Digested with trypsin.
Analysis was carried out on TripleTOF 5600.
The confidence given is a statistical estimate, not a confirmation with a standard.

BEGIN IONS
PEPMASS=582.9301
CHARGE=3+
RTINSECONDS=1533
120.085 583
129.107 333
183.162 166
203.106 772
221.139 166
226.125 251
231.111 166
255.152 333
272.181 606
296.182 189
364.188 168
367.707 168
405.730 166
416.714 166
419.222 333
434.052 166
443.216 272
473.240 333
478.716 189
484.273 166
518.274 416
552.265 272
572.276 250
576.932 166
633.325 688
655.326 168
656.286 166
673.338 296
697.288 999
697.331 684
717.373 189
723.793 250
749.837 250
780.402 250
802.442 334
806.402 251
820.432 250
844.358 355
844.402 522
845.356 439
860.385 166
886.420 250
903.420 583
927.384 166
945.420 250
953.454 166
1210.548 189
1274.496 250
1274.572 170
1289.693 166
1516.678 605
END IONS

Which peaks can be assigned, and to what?
y2	272.181
y3	419.222
y5	697.288
y6	844.358
y7	945.420
y10	1274.572
y12	1516.678
b4	473.240
b6	673.338
b8	903.420
y2-NH3	255.152
y4-CH4SO	518.274
y7-H2O	927.384
y10-CH4SO	1210.548
y12-H2O 2+	749.837
b6-H2O	655.326
b6-NH3	656.286
b8-NH3	886.420
b8-H2O 2+	443.216
a2	203.106
precursor-H2O 3+	576.932
Imm-F	120.085

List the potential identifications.
1) TENKAEETFDYM[Oxidation]PR, probability 99%

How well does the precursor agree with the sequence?
m/z (calc) = 582.9262; error = +6.8 ppm.